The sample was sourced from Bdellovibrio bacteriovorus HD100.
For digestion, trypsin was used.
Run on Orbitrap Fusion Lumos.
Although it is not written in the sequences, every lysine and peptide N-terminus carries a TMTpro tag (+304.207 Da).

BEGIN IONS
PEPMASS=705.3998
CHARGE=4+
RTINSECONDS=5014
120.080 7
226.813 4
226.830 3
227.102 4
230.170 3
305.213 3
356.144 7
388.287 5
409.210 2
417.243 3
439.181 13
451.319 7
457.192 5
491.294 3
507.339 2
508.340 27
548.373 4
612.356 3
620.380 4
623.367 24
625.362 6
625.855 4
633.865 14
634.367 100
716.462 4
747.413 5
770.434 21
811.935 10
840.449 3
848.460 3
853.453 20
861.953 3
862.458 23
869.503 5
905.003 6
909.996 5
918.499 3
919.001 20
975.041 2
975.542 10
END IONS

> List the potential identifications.
- WENTKPEETLLVFDGK	high

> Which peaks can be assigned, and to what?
{"y1+ +K": 451.319, "y2+ +G": 508.340, "y3+ +D": 623.367, "y4+ +F": 770.434, "y5+ +V": 869.503, "b1+ +W": 491.294, "b5++": 634.367, "b7++ +PE": 747.413, "b8++ +E": 811.935, "b9++ +T": 862.458, "b10++ +L": 919.001, "b11++ +L": 975.542, "b5-H2O++": 625.362, "b5-NH3++": 625.855, "b9-H2O++": 853.453, "b10-H2O++": 909.996, "int PE": 227.102, "int PEE": 356.144, "int PEET": 457.192, "imm(F)": 120.080, "whole tag": 305.213}